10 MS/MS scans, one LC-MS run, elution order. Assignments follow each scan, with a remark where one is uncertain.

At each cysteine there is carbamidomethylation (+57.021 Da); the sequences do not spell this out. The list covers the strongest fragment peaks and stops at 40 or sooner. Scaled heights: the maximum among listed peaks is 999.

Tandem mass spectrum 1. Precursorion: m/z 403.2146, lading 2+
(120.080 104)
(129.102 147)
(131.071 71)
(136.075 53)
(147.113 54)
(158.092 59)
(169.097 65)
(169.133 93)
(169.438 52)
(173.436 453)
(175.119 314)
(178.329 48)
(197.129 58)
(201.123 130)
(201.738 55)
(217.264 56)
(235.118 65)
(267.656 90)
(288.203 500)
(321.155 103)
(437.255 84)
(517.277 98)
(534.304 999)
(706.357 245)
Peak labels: 175.119 = y1 +R | 437.255 = y3 +VY | 534.304 = y4 +P | 267.656 = y4++ | 706.357 = y6 +GD | 158.092 = y1-NH3 | 321.155 = y2-NH3 | 517.277 = y4-NH3 | 129.102 = a2 | 169.133 = internal-PV-CO | 197.129 = internal-PV | 136.075 = imm(Y)
Peptide call: VGDPVYR, 75%; other, 25%

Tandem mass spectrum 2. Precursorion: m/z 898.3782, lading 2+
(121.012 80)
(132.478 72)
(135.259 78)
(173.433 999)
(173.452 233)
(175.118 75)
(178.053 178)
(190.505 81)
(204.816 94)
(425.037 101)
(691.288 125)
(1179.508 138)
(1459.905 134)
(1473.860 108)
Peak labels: 175.118 = y1 +R | 691.288 = y5 | 1179.508 = y9
Peptide call: LMEQDTCNLEEEER, 60%; other, 40%

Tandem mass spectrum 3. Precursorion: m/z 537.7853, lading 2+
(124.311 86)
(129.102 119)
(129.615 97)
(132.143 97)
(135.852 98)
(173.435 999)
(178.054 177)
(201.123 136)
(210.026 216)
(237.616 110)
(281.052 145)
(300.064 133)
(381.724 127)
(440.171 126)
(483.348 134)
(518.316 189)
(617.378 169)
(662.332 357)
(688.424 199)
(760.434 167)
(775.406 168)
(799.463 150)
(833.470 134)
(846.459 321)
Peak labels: 662.332 = y5 | 775.406 = y6 +L | 846.459 = y7 +A | 201.123 = a2
Peptide call: EVALMVQER, 75%; other, 25%

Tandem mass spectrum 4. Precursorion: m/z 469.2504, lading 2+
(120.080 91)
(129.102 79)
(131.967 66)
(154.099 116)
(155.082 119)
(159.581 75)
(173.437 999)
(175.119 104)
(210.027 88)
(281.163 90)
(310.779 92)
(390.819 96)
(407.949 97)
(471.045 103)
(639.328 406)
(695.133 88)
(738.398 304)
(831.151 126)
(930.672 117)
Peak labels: 175.119 = y1 +R | 639.328 = y5 | 738.398 = y6 +V | 281.163 = b3-H2O | 120.080 = imm(F)
Peptide call: QAVSMFVR, 85%; other, 15%
Theoretical neutral mass: 936.4851 Da | Backbone bonds with an ion: 3 of 7 | Protein: Alpha-aminoadipic semialdehyde dehydrogenase (Aldh7a1, Q9DBF1) | Organism: Mus musculus | Order taken from the database: Q1-A2, S4-V7

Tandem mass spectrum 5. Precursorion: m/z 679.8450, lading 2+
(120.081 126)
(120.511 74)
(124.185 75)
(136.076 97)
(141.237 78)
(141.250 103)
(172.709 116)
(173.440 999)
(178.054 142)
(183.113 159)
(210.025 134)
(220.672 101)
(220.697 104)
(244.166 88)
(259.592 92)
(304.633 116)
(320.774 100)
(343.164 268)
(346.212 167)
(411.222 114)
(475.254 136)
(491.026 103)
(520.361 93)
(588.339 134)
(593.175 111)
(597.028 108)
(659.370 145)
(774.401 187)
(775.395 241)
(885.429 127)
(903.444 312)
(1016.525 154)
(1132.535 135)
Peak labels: no ion series assigned
Peptide call: unidentified

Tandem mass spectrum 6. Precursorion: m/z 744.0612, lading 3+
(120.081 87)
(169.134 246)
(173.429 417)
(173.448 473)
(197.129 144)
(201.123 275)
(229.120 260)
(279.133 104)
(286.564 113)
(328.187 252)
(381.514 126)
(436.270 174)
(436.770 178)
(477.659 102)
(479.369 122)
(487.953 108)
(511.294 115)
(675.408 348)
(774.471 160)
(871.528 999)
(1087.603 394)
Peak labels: no ion series assigned
Peptide call: unassigned

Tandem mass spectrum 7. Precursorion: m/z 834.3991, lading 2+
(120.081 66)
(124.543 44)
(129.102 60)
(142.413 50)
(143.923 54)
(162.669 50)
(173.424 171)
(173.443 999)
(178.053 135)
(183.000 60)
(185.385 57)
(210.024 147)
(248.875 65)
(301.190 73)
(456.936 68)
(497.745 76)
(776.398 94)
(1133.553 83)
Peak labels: 301.190 = y3 +PGK | 129.102 = y1-H2O | 120.081 = imm(F)
Peptide call: KCQDGSGMVFKEPGK, 60%; other, 40%

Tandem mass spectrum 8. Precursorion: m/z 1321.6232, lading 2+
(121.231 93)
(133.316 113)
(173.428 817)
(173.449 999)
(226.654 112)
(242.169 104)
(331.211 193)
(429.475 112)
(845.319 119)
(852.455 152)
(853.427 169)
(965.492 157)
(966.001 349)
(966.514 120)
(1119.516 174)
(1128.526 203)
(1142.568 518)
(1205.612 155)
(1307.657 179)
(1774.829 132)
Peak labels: no ion series assigned
Peptide call: no peptide assigned

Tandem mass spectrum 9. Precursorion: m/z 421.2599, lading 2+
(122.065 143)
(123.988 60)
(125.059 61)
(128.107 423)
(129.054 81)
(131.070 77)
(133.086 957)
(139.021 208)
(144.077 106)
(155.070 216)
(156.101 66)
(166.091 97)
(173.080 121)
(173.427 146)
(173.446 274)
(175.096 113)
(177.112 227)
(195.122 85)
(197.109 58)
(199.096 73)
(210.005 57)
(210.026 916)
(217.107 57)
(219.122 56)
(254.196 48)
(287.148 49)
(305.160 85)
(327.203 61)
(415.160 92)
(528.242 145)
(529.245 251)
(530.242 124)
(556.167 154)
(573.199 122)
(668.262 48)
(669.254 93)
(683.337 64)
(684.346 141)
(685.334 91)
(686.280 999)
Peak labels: no ion series assigned
Peptide call: unassigned

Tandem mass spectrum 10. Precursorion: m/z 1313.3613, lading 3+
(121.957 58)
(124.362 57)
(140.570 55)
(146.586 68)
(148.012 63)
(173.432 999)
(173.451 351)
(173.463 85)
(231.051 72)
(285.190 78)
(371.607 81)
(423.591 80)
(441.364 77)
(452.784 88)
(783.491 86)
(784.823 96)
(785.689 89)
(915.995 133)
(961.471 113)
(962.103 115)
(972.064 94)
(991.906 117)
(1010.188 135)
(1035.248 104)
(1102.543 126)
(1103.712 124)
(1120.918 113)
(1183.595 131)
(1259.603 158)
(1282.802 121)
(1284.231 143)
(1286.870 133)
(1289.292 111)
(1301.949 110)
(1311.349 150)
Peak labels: no ion series assigned
Peptide call: not identified

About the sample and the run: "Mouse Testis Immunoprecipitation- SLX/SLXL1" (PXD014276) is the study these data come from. Source organism: Mus musculus. Immunoprecipitation of SLX/SLXL1 from mouse testis lysate followed by mass spectrometry. Testes from wild type, Slx knockout, Slxl1 knockout and double knockout males were compared to identify interacting proteins. Experimental condition: material: testis lysate; treatment: SLX/SLXL1 antibody immunoprecipitation. Proteins were cut into peptides with trypsin. Peptides were fragmented with HCD.